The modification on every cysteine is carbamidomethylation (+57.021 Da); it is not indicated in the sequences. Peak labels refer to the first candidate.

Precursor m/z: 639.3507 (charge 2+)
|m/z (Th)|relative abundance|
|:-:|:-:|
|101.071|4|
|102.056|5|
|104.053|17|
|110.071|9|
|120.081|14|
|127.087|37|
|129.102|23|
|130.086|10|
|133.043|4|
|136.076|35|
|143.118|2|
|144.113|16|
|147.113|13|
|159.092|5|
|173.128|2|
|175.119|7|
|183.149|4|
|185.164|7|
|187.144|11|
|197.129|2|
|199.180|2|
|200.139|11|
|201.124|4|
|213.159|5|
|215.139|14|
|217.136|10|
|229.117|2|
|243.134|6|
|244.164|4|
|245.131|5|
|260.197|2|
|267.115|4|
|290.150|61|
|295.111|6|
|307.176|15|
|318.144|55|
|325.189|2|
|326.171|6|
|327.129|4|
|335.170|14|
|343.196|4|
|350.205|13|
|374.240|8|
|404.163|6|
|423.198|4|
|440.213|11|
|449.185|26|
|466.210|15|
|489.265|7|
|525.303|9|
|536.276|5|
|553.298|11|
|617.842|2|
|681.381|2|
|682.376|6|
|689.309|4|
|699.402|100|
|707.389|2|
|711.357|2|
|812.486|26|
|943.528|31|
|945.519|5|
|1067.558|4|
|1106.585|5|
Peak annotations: 147.11 [y1] | 260.20 [y2] | 374.24 [y3] | 489.27 [y4] | 699.40 [y6] | 350.21 [y6++] | 812.49 [y7] | 943.53 [y8] | 1106.59 [y9] | 335.17 [b2] | 466.21 [b3] | 129.10 [y1-H2O] | 130.09 [y1-NH3] | 682.38 [y6-NH3] | 318.14 [b2-NH3] | 449.19 [b3-NH3] | 144.11 [a1] | 307.18 [a2] | 201.12 [int LD-CO] | 217.14 [int ML-CO] | 229.12 [int LD] | 245.13 [int ML] | 267.12 [int YM-CO] | 295.11 [int YM] | 326.17 [int PLD] | 440.21 [int PLDN] | 553.30 [int PLDNL] | 104.05 [Imm-M] | 136.08 [Imm-Y]
Suggested sequence: [+43.0058]-KYMLPLDNLK (highly likely, 95%)
Mods: carbamylation on the N-terminus
Formula: C58H96N14O16S
Calculated monoisotopic mass: 1276.6849 Da
Error: +1.5 ppm
Share of listed intensity explained: 65%
Bond coverage: 8 of 9
Observed mass: 1276.687 Da

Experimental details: Biological source: Homo sapiens. Sample details: strain: LoVo. Cleavage enzyme: trypsin. Spectra were acquired by HCD fragmentation.